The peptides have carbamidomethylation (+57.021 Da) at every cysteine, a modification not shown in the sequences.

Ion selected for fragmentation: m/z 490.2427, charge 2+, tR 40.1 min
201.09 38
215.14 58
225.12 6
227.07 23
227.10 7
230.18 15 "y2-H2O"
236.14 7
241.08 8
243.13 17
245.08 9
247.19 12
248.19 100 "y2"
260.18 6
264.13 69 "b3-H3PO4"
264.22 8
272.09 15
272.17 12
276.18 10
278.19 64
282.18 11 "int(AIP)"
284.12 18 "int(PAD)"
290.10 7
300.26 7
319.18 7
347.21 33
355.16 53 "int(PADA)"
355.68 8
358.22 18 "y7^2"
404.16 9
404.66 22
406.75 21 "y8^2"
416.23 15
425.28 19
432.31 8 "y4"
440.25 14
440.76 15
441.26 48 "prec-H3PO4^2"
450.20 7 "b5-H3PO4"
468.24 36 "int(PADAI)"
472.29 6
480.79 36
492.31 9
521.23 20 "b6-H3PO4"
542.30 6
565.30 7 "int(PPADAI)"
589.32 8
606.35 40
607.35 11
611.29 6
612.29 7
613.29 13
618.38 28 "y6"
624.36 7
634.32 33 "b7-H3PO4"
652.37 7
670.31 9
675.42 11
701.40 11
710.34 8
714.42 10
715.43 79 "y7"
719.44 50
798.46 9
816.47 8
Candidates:
* S(+79.97)PPADAIPK(+4.03) - high
Mods: phosphorylation on S1 and a SILAC label on K9 | Formula: C40H63[2H]4N10O16P | Theoretical neutral mass: 978.4725 Da | Precursor mass error: -1.7 ppm | Explained intensity: 44% | Protein match: Regulator of chromosome condensation (RCC1, P18754) | Position in protein: 11-19 | Organism: Homo sapiens | Order not shown by the fragments: A4-D5, A6-I7, P8-K9

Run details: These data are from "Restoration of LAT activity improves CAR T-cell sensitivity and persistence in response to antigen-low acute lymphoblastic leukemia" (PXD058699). Species: Homo sapiens. Conditions of this sample: strain: Jurkat (CD22BBz CAR clone) co-incubated with NALM6; material: cells; time: 15 min co-incubation; extract: phosphopeptides (TiO2 and Fe-NTA enrichment); fraction: high pH fraction 5. Digestion enzyme: trypsin. Measured on Q Exactive HF-X (HCD).